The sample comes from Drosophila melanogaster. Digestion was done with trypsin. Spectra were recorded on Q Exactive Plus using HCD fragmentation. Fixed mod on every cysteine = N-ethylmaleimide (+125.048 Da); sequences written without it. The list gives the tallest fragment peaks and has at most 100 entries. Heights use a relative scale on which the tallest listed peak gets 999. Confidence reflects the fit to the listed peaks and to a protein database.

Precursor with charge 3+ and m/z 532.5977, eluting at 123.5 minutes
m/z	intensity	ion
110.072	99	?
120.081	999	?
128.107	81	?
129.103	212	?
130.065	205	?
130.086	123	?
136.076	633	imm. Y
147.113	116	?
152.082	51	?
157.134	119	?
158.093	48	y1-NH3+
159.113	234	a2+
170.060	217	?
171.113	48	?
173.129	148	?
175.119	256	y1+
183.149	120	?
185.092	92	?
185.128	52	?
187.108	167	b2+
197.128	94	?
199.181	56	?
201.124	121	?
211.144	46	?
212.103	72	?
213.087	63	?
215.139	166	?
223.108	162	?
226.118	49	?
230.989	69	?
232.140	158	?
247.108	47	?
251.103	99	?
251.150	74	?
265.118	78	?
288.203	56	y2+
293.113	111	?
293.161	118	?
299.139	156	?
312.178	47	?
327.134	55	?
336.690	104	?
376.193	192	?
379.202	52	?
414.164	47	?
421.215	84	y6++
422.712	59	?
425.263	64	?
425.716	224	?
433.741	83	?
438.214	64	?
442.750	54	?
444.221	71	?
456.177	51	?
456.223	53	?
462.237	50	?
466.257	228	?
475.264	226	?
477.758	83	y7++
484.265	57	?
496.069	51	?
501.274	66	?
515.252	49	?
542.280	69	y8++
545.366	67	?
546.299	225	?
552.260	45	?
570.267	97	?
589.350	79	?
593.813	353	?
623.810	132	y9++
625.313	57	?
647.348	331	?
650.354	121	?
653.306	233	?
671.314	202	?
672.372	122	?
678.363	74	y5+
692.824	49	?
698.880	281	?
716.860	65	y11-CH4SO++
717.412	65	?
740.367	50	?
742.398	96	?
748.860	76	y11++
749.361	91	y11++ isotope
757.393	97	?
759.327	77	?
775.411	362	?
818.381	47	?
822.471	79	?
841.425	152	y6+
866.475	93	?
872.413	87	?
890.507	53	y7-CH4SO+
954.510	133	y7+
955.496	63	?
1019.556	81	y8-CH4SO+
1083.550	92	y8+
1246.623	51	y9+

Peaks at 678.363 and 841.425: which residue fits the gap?
gap=163.062; residue=tyrosine (Y); residue mass=163.063

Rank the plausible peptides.
VSYYEIYM[+15.9949]DKIR
P(correct): 99%

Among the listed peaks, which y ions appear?
y1, y2, y5, y6, y7, y8, y9 and y11.